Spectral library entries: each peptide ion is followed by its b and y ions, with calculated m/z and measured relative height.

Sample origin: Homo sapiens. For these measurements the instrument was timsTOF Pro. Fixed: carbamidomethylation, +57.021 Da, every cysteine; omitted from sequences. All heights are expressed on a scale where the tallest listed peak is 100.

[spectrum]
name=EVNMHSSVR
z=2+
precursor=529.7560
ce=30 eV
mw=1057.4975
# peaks
[830.394,47] y7
[785.325,59] b7
[716.351,76] y6
[585.310,100] y5
[448.251,48] y4
[361.219,56] y3

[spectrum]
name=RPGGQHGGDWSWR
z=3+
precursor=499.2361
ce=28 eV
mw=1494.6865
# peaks
[1135.503,10] b11
[1000.438,30] y8
[863.379,26] y7
[862.391,3] b9
[806.358,41] y6
[749.337,3] y5
[747.365,29] b8
[670.300,31] y12 2+
[634.310,49] y4
[633.322,26] b6
[621.774,32] y11 2+
[568.255,52] b11 2+
[524.739,35] b10 2+
[500.723,37] y8 2+
[496.263,100] b5
[448.230,19] y3
[432.193,19] y7 2+
[431.699,58] b9 2+
[368.204,57] b4
[345.675,52] b7 2+
[317.164,33] b6 2+

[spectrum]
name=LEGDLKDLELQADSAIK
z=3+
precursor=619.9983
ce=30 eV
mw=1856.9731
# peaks
[1202.626,35] y11
[1126.599,54] b10
[1087.599,20] y10
[1013.515,38] b9
[974.515,22] y9
[884.472,22] b8
[872.952,40] y16 2+
[856.441,30] b16 2+
[845.473,57] y8
[808.430,72] y15 2+
[799.899,70] b15 2+
[779.920,65] y14 2+
[771.388,62] b7
[732.389,100] y7
[722.406,45] y13 2+
[665.864,77] y12 2+
[656.361,25] b6
[604.330,69] y6
[533.293,33] y5
[528.266,41] b5
[507.261,89] b9 2+
[423.240,69] y8 2+
[418.266,91] y4
[415.182,83] b4
[386.198,60] b7 2+
[260.197,86] y2
[243.134,47] b2

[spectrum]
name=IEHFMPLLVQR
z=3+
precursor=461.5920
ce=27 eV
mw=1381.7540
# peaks
[868.439,17] b7
[755.354,40] b6
[725.467,18] y6
[658.302,58] b5
[628.414,27] y5
[527.261,47] b4
[515.330,78] y4
[402.246,100] y3
[380.193,27] b3
[363.237,30] y6 2+
[303.178,21] y2
[243.134,38] b2

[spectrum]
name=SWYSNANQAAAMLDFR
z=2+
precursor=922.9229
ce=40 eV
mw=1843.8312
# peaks
[1571.727,44] y14
[1523.658,26] b14
[1408.664,26] y13
[1207.589,36] y11
[1164.507,47] b11
[1136.552,40] y10
[1093.470,35] b10
[1022.509,29] y9
[1022.433,21] b9
[951.396,35] b8
[894.450,32] y8
[823.413,42] y7
[752.376,100] y6
[709.294,63] b6
[681.339,44] y5
[550.298,79] y4
[524.214,46] b4
[437.214,34] y3
[437.182,41] b3
[322.187,60] y2
[274.119,28] b2

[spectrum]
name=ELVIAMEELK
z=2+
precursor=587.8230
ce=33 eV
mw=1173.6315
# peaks
[932.512,36] y8
[833.444,24] y7
[720.360,100] y6
[649.323,20] y5
[518.282,51] y4
[389.239,36] y3
[342.202,39] b3
[260.197,43] y2
[243.134,33] b2

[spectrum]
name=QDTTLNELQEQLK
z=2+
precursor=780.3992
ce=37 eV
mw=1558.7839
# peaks
[1316.706,17] y11
[1300.602,23] b11
[1215.658,51] y10
[1114.610,41] y9
[1001.526,40] y8
[887.483,39] y7
[802.358,63] b7
[758.441,69] y6
[673.315,55] b6
[645.357,25] y5
[559.272,49] b5
[517.298,50] y4
[446.188,48] b4
[345.140,55] b3
[260.197,57] y2
[244.093,100] b2

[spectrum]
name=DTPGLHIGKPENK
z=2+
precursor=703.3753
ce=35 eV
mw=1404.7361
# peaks
[922.510,98] y8
[785.452,31] y7
[734.383,100] b7
[672.367,100] y6
[621.299,71] b6
[487.251,31] y4

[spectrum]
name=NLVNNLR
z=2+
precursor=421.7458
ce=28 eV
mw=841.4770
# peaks
[728.441,39] y6
[615.357,96] y5
[516.289,100] y4
[441.246,39] b4
[402.246,45] y3
[327.203,15] b3
[228.134,27] b2